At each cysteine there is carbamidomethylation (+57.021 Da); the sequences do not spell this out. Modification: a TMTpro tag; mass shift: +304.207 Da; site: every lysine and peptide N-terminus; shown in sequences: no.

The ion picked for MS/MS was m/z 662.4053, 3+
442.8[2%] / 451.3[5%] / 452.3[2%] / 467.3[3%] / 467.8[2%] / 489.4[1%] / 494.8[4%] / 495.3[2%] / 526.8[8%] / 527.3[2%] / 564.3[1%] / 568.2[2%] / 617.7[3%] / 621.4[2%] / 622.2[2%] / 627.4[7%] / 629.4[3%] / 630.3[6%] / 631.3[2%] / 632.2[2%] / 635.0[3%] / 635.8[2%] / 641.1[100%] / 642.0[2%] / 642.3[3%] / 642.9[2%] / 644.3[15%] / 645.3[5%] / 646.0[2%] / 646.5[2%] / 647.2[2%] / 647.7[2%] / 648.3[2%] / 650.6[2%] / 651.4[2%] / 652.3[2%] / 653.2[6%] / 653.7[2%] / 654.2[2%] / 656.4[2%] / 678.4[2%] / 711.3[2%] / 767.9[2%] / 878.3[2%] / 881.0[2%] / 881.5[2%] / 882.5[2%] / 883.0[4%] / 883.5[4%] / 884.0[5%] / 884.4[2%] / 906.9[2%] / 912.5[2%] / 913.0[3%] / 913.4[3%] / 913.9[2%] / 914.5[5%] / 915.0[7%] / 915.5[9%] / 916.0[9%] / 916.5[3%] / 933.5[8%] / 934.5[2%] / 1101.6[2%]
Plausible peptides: {"M[Oxidation]KPAPGTGGLK": "confident"}
Theoretical neutral mass: 1984.1961 Da; Error: -1.0 ppm; Matched intensity: 9%; Bonds covered: 3 of 10; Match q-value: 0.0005; Source protein: Leukocyte receptor cluster member 8 (LENG8, Q96PV6); Location: 225-235; Organism: Homo sapiens; Precursor neutral mass: 1984.194 Da
Peaks accounted for:
* 451.3 = y1+
* 467.3 = y7++
* 678.4 = y4+
* 915.5 = y7-H2O+
* 933.5 = y7+
* 934.5 = y7+ isotope

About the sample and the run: The sample analysed here came from Homo sapiens. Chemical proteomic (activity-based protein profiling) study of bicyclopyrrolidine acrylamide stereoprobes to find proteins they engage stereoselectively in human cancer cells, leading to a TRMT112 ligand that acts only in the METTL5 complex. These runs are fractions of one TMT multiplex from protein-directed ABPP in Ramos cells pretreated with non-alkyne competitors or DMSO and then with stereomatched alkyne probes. Ramos cells treated with competitors (50 µM, 3 h) then alkyne probes (10 µM, 1 h); lysate click-conjugated to biotin-azide, streptavidin-enriched, on-bead trypsin digest, TMT labelled, fractionated; C18 nanoLC, Orbitrap MS3-based TMT quantification. Sample conditions: strain: Ramos; material: cells; extract: streptavidin enrichment of probe-labelled proteins (protein-directed ABPP); method: TMT multiplex, MS3, Orbitrap; multiplexed conditions: DMSO or competitors FWG-1A, FWG-1B, FWG-2A, FWG-2B (50 µM, 3 h) followed by alkyne probes FWG-3A, FWG-3B, FWG-4A, FWG-4B (10 µM, 1 h); fraction: 01. Proteins were proteolysed with trypsin. The technique used to fragment the peptides was CID. Fragment m/z values are accurate only to about 0.5.